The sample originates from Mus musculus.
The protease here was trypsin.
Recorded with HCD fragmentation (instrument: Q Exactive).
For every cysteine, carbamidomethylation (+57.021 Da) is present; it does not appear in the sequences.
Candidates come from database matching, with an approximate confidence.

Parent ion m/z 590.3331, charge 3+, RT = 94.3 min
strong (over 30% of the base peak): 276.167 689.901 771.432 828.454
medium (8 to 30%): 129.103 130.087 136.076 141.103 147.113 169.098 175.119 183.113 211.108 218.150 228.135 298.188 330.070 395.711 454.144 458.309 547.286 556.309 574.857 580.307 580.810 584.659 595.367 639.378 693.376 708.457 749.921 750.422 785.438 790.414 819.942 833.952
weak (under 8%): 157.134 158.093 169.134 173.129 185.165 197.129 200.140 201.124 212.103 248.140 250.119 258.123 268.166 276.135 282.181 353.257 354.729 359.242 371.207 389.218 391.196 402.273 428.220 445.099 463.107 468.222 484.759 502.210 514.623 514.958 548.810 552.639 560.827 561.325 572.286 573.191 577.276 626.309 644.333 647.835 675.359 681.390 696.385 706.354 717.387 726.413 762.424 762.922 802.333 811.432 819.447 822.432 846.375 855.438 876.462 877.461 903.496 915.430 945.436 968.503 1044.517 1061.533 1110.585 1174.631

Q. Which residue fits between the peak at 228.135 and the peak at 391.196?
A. The two peaks differ by 163.061; this matches tyrosine (Y), residue mass 163.063.

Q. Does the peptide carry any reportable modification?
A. No modifications to list.

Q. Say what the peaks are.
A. 175.119 = y1 +R | 359.242 = y3 +AL | 458.309 = y4 +V | 595.367 = y5 +H | 298.188 = y5++ | 708.457 = y6 +L | 354.729 = y6++ | 574.857 = y10++ | 639.378 = y11++ +E | 689.901 = y12++ +T | 771.432 = y13++ +Y | 514.623 = y13+++ | 828.454 = y14++ +N | 552.639 = y14+++ | 228.135 = b2 +IN | 391.196 = b3 +Y | 1061.533 = b9 | 1174.631 = b10 +L | 158.093 = y1-NH3 | 681.390 = y12-NH3++ | 762.424 = y13-H2O++ | 762.922 = y13-NH3++ | 819.447 = y14-H2O++ | 819.942 = y14-NH3++ | 211.108 = b2-NH3 | 945.436 = b8-NH3 | 1044.517 = b9-NH3 | 647.835 = b11-NH3++ | 200.140 = a2 | 584.659 = p-NH3+++ | 136.076 = imm. Y | 514.958 = y13+++ M+1

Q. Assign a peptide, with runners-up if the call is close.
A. INYTENRAVLHVALR (prob. 99%)